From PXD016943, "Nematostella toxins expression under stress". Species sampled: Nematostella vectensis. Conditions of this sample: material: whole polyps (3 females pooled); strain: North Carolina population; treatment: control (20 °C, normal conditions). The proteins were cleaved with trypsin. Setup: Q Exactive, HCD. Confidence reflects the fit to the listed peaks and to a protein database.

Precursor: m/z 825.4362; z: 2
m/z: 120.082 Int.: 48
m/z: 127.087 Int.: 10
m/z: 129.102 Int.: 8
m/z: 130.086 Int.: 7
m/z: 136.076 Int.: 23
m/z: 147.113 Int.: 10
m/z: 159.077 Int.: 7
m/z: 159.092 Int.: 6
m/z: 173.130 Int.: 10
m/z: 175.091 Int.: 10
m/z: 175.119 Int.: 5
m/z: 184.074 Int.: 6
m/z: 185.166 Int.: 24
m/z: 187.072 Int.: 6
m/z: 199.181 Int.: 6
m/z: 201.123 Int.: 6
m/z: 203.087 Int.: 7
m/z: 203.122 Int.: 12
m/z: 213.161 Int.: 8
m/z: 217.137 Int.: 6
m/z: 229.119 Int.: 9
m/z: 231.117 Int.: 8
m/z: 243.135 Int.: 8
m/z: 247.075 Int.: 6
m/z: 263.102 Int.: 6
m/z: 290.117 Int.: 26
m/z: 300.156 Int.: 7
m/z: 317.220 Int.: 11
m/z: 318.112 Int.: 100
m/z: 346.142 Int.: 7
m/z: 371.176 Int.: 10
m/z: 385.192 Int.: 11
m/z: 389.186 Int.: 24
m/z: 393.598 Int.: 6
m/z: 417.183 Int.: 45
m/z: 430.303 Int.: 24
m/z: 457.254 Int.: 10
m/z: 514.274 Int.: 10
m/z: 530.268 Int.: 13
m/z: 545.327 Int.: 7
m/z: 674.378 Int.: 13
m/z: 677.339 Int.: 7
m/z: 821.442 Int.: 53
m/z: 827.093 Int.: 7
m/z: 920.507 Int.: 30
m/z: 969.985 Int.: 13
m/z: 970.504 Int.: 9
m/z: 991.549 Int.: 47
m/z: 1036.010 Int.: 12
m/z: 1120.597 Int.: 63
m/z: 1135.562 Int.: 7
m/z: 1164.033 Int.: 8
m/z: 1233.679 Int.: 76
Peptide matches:
1. ADMVIEAVFEDLGIK (almost certain)
Mods: none | Calculated monoisotopic mass: 1648.8382 Da | Residues whose order the peaks leave open: A1-D2, G13-I14
Labelled peaks:
mz,ion
147.113,y1
317.220,y3
430.303,y4
545.327,y5
674.378,y6
821.442,y7
920.507,y8
991.549,y9
1120.597,y10
1233.679,y11
187.072,b2
318.112,b3
417.183,b4
530.268,b5
129.102,y1-18
130.086,y1-17
159.077,a2
290.117,a3
389.186,a4
185.166,internal VI-28
201.123,internal DL-28
203.122,internal MV-28
213.161,internal VI
229.119,internal DL
231.117,internal MV
243.135,internal IE
247.075,internal DM
300.156,internal EAV
346.142,internal DMV
120.082,imm F